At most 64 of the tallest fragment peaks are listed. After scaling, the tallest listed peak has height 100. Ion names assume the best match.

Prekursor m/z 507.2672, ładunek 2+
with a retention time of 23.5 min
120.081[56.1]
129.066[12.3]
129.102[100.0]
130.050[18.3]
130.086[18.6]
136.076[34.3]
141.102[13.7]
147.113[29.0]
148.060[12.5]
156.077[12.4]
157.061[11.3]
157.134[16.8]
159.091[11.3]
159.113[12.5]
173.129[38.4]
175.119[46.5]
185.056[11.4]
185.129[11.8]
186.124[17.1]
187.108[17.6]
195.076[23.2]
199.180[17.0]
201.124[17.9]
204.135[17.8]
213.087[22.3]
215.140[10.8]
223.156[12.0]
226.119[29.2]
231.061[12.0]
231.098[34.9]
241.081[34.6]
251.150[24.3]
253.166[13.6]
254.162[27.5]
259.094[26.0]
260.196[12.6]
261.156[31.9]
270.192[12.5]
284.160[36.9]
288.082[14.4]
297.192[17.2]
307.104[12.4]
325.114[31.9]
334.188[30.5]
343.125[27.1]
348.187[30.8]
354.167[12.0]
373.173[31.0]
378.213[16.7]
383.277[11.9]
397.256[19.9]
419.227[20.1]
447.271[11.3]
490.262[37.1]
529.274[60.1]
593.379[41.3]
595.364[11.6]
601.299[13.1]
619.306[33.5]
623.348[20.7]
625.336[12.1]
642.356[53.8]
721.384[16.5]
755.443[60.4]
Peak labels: y1-H2O 130.05, y1 148.06, a2 231.10, b2-H2O 241.08, b2 259.09, b3-H2O 354.17, y3 373.17, int LLR 383.28, y4 529.27, b5-H2O 623.35, y5-NH3 625.34, y5 642.36, b6-NH3 721.38, y6 755.44
What it could be:
- EELLRPQE - near certain, 99%
Modifications: none
Formula: C43H72N12O16
Precursor mass error: +0.9 ppm

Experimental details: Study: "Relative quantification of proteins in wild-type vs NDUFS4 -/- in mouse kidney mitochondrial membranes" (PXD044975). Sample from Mus musculus. Proteins were proteolysed with trypsin. Instrument used: Q Exactive HF. Fragmentation used: HCD.